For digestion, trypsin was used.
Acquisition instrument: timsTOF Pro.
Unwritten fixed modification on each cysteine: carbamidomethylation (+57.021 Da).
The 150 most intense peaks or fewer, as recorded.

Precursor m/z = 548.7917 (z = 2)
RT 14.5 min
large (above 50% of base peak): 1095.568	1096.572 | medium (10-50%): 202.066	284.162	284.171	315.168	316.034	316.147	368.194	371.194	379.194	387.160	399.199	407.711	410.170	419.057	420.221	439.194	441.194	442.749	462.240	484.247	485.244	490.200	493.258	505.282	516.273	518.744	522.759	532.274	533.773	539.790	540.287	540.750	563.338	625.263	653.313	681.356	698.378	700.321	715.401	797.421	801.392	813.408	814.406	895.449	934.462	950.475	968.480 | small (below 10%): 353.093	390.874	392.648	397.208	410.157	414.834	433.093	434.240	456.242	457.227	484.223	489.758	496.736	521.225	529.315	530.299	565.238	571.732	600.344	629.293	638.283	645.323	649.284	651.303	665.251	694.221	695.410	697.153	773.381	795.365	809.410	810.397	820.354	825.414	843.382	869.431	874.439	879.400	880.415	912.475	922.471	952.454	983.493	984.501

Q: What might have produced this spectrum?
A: LADLREDHK
Estimated confidence: probable

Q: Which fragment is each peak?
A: y2 at 284.171; y3 at 399.199; y6 at 797.421; y8 at 983.493; b6 at 698.378; b7 at 813.408; b8 at 950.475; b6-NH3 at 681.356; a8 at 922.471; p-H2O^2+ at 539.790; p-NH3^2+ at 540.287; p at 1096.572; b7 13C at 814.406; y8 13C at 984.501

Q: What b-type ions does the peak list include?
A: b6, b7 and b8.

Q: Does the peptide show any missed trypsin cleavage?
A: Missed after R5; count 1.